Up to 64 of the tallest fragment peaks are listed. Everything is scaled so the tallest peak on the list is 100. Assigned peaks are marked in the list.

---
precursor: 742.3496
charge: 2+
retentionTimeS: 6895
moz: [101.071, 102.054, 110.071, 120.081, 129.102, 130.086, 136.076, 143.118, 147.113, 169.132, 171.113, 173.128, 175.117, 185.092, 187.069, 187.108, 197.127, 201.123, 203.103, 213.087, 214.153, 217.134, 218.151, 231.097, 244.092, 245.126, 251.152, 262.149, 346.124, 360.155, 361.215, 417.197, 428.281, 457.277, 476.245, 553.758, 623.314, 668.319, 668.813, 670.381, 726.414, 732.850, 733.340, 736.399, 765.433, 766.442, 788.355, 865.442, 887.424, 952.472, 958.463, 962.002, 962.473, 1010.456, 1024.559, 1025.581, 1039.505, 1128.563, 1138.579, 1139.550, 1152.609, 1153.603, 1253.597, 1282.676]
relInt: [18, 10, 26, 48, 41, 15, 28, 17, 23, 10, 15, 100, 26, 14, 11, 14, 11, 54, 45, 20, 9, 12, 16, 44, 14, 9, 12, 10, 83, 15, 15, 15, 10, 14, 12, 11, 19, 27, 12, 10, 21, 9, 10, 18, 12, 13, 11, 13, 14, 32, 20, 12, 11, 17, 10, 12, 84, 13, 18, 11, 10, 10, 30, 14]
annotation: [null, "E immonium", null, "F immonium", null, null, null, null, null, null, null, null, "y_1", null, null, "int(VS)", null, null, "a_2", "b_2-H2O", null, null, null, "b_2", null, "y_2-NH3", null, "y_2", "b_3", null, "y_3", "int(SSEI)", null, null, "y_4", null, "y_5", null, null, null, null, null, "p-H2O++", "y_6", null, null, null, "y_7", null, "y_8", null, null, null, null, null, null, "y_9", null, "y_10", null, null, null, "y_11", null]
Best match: TEDVSSEIFDVSR - very strong, 99%
Modifications: none; Formula: C62H98N16O26; Calculated monoisotopic mass: 1482.6838 Da; Precursor error: +0.6 ppm; Explained intensity: 43%; Backbone bonds with an ion: 11 of 12; Neutral mass: 1482.685 Da; Order not fixed by the main ion series: T1-E2

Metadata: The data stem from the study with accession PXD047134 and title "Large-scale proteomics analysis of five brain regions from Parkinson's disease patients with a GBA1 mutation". The material is from Homo sapiens. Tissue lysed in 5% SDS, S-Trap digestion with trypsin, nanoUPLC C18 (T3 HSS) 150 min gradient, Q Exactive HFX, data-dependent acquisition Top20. Experimental condition: material: brain tissue; clinical group: idiopathic Parkinson's disease. The digestion used trypsin. The spectra were recorded with HCD fragmentation.